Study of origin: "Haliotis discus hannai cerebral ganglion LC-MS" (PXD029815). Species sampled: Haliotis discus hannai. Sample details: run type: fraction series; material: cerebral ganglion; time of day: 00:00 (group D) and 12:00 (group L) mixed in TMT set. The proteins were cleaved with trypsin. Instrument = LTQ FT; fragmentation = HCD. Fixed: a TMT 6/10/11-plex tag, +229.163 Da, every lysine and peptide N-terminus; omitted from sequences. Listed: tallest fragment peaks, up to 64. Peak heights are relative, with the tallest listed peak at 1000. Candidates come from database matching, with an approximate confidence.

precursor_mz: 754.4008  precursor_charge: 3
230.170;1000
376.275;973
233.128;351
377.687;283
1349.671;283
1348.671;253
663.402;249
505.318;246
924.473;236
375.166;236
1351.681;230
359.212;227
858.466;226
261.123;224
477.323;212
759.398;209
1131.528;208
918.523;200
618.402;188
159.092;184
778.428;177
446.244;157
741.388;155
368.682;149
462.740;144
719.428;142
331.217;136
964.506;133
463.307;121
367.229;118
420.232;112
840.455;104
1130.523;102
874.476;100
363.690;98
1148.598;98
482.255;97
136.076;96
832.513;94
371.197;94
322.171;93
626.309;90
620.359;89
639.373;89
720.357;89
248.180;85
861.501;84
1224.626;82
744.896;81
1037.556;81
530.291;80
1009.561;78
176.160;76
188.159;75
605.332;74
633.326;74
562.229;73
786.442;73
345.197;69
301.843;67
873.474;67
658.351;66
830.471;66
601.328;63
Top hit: N[+0.9840]HGSQIGIPYWDWTK
Est. probability: 99%
Monoisotopic mass: 2260.1682 Da | Error: +5.4 ppm | Intensity explained: 42% | Bond coverage: 11 of 14 | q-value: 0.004 | Order not shown by the fragments: G3-S4, I6-G7, P9-Y10
Matched peaks:
intact tag	230.17
y1+	376.28
b5++	377.69
y3+	663.40
b7+	924.47
y2+	477.32
imm W	159.09
y4+	778.43
b5-H2O++	368.68
b7++	462.74
y5+	964.51
b2+	482.26
imm Y	136.08
b4+	626.31
y7+	1224.63
b8+	1037.56
a8+	1009.56
internal PYWD	562.23
b1+	345.20